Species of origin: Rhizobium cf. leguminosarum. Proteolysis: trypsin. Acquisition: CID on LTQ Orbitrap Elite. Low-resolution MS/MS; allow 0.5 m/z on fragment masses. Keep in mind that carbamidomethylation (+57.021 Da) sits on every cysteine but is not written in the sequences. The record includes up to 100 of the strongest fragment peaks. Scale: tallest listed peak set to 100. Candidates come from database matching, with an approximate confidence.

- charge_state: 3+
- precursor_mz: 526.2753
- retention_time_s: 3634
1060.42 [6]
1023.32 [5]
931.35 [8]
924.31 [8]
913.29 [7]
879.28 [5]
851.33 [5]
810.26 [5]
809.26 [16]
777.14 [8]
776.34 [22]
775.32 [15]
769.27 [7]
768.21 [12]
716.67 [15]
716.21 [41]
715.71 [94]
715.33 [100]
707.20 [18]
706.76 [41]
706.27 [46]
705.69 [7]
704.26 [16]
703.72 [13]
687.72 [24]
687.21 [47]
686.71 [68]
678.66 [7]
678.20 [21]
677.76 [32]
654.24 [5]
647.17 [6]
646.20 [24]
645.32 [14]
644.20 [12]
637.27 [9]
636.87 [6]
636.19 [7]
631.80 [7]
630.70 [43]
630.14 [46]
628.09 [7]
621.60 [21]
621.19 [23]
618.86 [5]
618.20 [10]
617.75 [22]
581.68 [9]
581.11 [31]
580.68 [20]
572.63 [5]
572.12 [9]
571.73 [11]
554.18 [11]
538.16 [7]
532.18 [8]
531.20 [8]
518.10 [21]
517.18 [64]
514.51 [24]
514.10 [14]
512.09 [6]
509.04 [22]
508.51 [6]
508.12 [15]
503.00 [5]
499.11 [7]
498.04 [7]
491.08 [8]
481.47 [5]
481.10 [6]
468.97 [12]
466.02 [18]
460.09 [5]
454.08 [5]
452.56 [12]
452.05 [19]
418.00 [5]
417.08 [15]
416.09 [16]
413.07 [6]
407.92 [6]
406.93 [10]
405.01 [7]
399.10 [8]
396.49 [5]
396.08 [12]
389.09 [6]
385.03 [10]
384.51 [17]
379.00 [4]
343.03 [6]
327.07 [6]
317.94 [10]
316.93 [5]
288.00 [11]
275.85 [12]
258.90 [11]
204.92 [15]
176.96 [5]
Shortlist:
#1 FGLVHVDYETQLR, medium, 65%
#2 FGLVHVDYETQIR, very low, 30%
The I/L forms fit the peaks equally well.
Neutral mass: 1575.804 Da
Ions assigned under the best match: 204.92: b2 | 288.00: y2 | 385.03: b7^2 | 416.09: y3 | 517.18: y4 | 518.10: y4 isotope | 531.20: b9^2 | 554.18: b5 | 581.11: y9^2 or b10^2 | 630.14: y10^2 | 645.32: b11^2 | 646.20: y5 | 647.17: y5 isotope | 686.71: y11^2 | 715.33: y12^2 | 768.21: b7 | 769.27: b7 isotope | 809.26: y6 | 810.26: y6 isotope | 924.31: y7 | 931.35: b8 | 1060.42: b9